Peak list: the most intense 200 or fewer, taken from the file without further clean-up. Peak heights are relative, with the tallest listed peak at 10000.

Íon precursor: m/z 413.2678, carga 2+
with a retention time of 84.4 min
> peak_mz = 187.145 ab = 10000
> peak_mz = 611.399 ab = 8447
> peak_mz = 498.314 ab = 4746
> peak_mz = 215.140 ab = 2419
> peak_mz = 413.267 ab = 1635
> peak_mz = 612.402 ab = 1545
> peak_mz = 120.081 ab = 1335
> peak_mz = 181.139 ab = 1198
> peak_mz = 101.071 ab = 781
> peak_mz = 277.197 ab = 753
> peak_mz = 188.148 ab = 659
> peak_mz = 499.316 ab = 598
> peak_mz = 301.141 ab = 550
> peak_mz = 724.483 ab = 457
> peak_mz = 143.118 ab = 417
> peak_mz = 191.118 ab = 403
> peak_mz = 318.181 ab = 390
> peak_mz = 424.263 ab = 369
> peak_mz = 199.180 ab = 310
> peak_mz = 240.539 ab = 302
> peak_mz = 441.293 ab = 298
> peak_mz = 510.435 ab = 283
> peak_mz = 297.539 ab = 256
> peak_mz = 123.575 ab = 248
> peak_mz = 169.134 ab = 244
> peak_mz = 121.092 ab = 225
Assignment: TLIGFLR[+6.0201] (confident)
Modifications: a heavy SILAC label on R7; Elemental formula: C33[13C]6H66N10O9; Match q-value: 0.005; Residues the ladder does not order: F5-L6
Peak assignments:
187.145	a2
611.399	y5
498.314	y4
215.140	b2
413.267	precursor(2+)
612.402	y5 13C
120.081	F immonium
181.139	y1
277.197	y2-17
188.148	a2 13C
499.316	y4 13C
724.483	y6
318.181	int(IGF)
424.263	y3-17
441.293	y3

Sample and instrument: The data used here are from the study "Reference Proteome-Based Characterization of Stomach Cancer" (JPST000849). The sample material stems from Homo sapiens. The sample: strain: SNU-1; material: cells; health: stomach cancer; fraction: fraction 7. Proteolysis was carried out with trypsin. How were the spectra acquired? On Q Exactive, using HCD.